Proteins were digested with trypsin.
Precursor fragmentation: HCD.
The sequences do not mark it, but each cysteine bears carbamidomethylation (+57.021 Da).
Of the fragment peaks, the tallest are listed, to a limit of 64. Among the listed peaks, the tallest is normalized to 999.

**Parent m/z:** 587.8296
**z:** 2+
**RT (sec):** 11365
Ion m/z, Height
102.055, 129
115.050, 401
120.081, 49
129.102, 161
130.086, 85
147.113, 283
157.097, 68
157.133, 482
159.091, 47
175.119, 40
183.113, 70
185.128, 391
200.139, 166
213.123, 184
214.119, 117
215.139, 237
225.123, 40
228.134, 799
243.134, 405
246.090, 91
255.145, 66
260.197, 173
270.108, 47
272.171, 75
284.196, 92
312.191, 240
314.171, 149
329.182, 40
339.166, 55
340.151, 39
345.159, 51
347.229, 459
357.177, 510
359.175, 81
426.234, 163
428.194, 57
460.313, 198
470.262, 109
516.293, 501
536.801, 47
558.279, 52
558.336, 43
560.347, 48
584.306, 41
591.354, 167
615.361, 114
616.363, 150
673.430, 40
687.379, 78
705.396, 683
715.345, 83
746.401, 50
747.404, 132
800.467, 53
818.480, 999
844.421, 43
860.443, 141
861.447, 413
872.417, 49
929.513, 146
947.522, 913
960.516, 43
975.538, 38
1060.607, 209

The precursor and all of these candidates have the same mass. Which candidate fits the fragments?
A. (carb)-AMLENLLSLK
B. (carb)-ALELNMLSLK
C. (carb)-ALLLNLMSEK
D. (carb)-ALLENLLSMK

B, i.e. (carb)-ALELNMLSLK. Matched fragment ions of the b and y series: 9 for A, 15 for B, 5 for C and 9 for D.

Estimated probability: 0.99
What each peak is: E immonium = 102.055, b1 = 115.050, y1-18 = 129.102, y1-17 = 130.086, y1 = 147.113, a2 = 200.139, internal LE-28 = 215.139, internal LE-18 = 225.123, b2 = 228.134, internal LE = 243.134, internal NM = 246.090, y2 = 260.197, a3 = 329.182, b3-18 = 339.166, y3 = 347.229, b3 = 357.177, internal LNM = 359.175, y4 = 460.313, b4 = 470.262, b5 = 584.306, y5 = 591.354, y6-18 = 687.379, y6 = 705.396, b6 = 715.345, y7-18 = 800.467, y7 = 818.480, y8-18 = 929.513, y8 = 947.522, y9 = 1060.607